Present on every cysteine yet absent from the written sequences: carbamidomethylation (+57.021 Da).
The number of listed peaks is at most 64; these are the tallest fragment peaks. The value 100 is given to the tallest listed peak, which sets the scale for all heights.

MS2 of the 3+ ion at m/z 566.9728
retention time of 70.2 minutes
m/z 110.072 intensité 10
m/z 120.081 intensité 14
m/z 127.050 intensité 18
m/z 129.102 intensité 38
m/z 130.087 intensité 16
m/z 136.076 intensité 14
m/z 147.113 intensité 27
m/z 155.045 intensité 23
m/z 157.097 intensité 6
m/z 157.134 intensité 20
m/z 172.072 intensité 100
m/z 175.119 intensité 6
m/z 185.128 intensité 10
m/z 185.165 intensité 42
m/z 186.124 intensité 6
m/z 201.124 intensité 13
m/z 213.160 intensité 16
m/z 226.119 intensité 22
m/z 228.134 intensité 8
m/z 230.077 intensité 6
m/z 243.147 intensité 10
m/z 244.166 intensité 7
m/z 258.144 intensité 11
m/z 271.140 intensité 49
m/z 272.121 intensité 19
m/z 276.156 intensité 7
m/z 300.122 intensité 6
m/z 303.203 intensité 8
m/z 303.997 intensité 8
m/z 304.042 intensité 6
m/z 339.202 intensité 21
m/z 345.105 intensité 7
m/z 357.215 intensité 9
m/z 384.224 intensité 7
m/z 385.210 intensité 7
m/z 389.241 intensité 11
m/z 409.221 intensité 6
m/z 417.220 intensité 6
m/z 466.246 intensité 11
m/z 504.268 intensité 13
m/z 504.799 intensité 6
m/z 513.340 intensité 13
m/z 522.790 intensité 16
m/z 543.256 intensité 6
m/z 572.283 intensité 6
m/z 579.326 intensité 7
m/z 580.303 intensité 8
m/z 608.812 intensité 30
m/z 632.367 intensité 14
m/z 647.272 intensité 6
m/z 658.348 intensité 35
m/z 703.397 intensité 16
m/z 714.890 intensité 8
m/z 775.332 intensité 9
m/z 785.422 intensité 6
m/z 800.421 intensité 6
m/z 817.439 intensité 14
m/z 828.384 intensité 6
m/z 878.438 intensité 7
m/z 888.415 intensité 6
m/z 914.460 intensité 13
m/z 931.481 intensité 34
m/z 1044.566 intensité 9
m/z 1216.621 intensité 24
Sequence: GNVIVGDINNAKDLEK - confident
PTMs: none
Error: +1.0 ppm
Share of listed intensity explained: 68%
Cleavages seen: 14 of 15
Protein match: ADP-L-glycero-D-manno-heptose-6-epimerase (rfaD, A0AAI8MLG1)
Observed mass: 1697.897 Da
Stretches of unproven order: G1-N2
Peak assignments:
m/z 110.072 intensité 10 ?
m/z 120.081 intensité 14 ?
m/z 127.050 intensité 18 ?
m/z 129.102 intensité 38 y1-H2O
m/z 130.087 intensité 16 y1-NH3
m/z 136.076 intensité 14 ?
m/z 147.113 intensité 27 y1
m/z 155.045 intensité 23 b2-NH3
m/z 157.097 intensité 6 internal VG
m/z 157.134 intensité 20 ?
m/z 172.072 intensité 100 b2
m/z 175.119 intensité 6 ?
m/z 185.128 intensité 10 ?
m/z 185.165 intensité 42 internal VI-CO
m/z 186.124 intensité 6 ?
m/z 201.124 intensité 13 ?
m/z 213.160 intensité 16 internal VI
m/z 226.119 intensité 22 ?
m/z 228.134 intensité 8 internal IN
m/z 230.077 intensité 6 ?
m/z 243.147 intensité 10 a3
m/z 244.166 intensité 7 ?
m/z 258.144 intensité 11 y2-H2O
m/z 271.140 intensité 49 b3
m/z 272.121 intensité 19 ?
m/z 276.156 intensité 7 y2
m/z 300.122 intensité 6 ?
m/z 303.203 intensité 8 ?
m/z 303.997 intensité 8 ?
m/z 304.042 intensité 6 ?
m/z 339.202 intensité 21 ?
m/z 345.105 intensité 7 ?
m/z 357.215 intensité 9 internal KDL
m/z 384.224 intensité 7 b4
m/z 385.210 intensité 7 internal IVGD
m/z 389.241 intensité 11 y3
m/z 409.221 intensité 6 y7++
m/z 417.220 intensité 6 ?
m/z 466.246 intensité 11 y8++
m/z 504.268 intensité 13 y4
m/z 504.799 intensité 6 ?
m/z 513.340 intensité 13 ?
m/z 522.790 intensité 16 y9++
m/z 543.256 intensité 6 ?
m/z 572.283 intensité 6 ?
m/z 579.326 intensité 7 ?
m/z 580.303 intensité 8 y10++
m/z 608.812 intensité 30 y11++
m/z 632.367 intensité 14 y5
m/z 647.272 intensité 6 ?
m/z 658.348 intensité 35 y12++
m/z 703.397 intensité 16 y6
m/z 714.890 intensité 8 y13++
m/z 775.332 intensité 9 ?
m/z 785.422 intensité 6 ?
m/z 800.421 intensité 6 y7-NH3
m/z 817.439 intensité 14 y7
m/z 828.384 intensité 6 ?
m/z 878.438 intensité 7 ?
m/z 888.415 intensité 6 ?
m/z 914.460 intensité 13 y8-NH3
m/z 931.481 intensité 34 y8
m/z 1044.566 intensité 9 y9
m/z 1216.621 intensité 24 y11

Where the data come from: The sample is from Helicobacter cinaedi CCUG 18818 = ATCC BAA-847. Recorded for this sample: strain: ATCC BAA-847. The protease used was trypsin. MS instrument: Q Exactive HF.